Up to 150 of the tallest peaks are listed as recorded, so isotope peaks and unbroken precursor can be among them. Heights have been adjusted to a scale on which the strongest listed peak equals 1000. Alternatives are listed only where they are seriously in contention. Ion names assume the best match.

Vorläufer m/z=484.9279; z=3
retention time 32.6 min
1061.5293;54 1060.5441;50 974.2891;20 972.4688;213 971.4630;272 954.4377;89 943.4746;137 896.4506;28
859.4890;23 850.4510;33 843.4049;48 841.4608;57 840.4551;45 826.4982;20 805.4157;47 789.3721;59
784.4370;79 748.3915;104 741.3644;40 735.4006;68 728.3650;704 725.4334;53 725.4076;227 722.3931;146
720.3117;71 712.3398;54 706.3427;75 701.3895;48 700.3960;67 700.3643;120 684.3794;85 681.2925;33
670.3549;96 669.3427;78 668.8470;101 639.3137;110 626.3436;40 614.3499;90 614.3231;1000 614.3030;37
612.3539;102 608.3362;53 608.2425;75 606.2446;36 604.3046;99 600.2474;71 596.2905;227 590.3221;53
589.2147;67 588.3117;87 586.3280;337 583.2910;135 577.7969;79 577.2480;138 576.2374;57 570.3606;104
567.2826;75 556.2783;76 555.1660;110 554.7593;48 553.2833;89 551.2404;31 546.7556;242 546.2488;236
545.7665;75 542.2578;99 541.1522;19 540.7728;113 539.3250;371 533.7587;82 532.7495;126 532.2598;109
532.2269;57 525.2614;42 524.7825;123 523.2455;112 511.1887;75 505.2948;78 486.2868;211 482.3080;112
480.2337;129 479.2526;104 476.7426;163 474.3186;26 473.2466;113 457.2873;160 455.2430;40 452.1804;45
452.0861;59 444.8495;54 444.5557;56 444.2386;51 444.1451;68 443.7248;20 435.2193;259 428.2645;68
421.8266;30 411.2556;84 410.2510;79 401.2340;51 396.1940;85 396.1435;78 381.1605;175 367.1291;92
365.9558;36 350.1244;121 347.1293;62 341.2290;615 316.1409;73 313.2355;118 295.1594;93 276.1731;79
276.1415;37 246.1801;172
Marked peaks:
* 246.1801 = y(2)
* 482.3080 = y(4)
* 539.3250 = y(5)
* 725.4076 = y(6)
* 341.2290 = b(3)
* 428.2645 = b(4)
* 614.3231 = b(6)
* 728.3650 = b(7)
* 971.4630 = b(9)
* 554.7593 = b(10)^2+
* 604.3046 = b(11)^2+
* 583.2910 = y(11)-H2O^2+
* 410.2510 = b(4)-H2O
* 954.4377 = b(9)-NH3
* 545.7665 = b(10)-H2O^2+
* 546.2488 = b(10)-NH3^2+
* 313.2355 = a(3)
* 586.3280 = a(6)
* 943.4746 = a(9)
* 479.2526 = precursor-NH3^3+
* 480.2337 = internal-WGHV
* 546.7556 = b(10)-NH3^2+ isotope
* 972.4688 = b(9) isotope
Rank 1: RIASGENWGHVKV, probability 99%
PTMs: none; Chemical formula: C64H101N21O18; Share of listed intensity explained: 44%; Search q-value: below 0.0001

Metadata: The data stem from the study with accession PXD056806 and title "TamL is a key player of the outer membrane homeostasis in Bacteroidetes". Organism: Flavobacterium johnsoniae. Recorded for this sample: medium: CYE medium. Cleaved with trypsin. The mass spectrometer used for acquisition was timsTOF Pro.